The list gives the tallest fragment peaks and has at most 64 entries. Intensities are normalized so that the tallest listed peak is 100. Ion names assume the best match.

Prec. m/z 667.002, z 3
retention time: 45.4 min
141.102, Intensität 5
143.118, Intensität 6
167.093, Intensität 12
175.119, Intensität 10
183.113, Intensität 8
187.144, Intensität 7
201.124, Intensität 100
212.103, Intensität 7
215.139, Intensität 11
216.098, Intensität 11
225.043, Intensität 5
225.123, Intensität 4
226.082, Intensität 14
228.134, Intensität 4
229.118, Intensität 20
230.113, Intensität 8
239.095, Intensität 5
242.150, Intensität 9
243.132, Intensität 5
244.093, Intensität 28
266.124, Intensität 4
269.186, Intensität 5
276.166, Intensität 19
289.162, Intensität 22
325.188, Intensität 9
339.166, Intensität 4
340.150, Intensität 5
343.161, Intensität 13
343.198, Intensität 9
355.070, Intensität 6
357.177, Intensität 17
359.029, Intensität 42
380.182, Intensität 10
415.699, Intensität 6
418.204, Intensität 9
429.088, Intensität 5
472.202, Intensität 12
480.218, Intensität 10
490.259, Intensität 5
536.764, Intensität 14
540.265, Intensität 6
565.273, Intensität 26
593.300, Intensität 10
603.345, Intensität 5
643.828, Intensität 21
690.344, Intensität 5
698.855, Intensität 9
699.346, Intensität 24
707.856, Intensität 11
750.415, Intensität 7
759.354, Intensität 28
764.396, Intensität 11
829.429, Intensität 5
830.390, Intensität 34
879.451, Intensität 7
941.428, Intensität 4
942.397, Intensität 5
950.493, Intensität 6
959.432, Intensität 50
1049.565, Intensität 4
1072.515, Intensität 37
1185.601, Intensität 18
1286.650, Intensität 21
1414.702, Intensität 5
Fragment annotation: 175.119 (y1) | 289.162 (y2) | 418.204 (y3) | 565.273 (y4) | 759.354 (y5) | 380.182 (y5²⁺) | 830.390 (y6) | 415.699 (y6²⁺) | 959.432 (y7) | 480.218 (y7²⁺) | 1072.515 (y8) | 536.764 (y8²⁺) | 1185.601 (y9) | 593.300 (y9²⁺) | 1286.650 (y10) | 643.828 (y10²⁺) | 1414.702 (y11) | 707.856 (y11²⁺) | 764.396 (y12²⁺) | 229.118 (b2) | 343.161 (b3) | 472.202 (b4) | 941.428 (y7-H2O) | 698.855 (y11-H2O²⁺) | 699.346 (y11-NH3²⁺) | 201.124 (a2) | 187.144 (int(TL-CO)) | 212.103 (int(QT-H2O)) | 215.139 (int(TL)) | 216.098 (int(NE-CO)) | 225.123 (int(EL-H2O)) | 226.082 (int(NE-H2O)) | 228.134 (int(LN)) | 230.113 (int(QT)) | 242.150 (int(LQ)) | 243.132 (int(EL)) | 244.093 (int(NE)) | 266.124 (int(AH(+57.02))) | 325.188 (int(LQT-H2O)) | 339.166 (int(LNE-H2O)) | 343.198 (int(LQT)) | 357.177 (int(LNE))
First choice: DLNELQTLIEAH(+57.02)FENR
Match confidence: very likely
Intensity explained: 79%; Cleavages seen: 14 of 15; Protein: Troponin T, cardiac muscle (Tnnt2, H8WGD3); Order not shown by the fragments: D1-L2

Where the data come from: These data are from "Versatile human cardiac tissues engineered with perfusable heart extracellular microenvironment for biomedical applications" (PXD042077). Source organism: Sus scrofa domesticus. The sample: material: decellularized heart extracellular matrix hydrogel. Peptides were generated by digestion with trypsin. The fragmentation method was HCD, and the measurements were made on Q Exactive HF.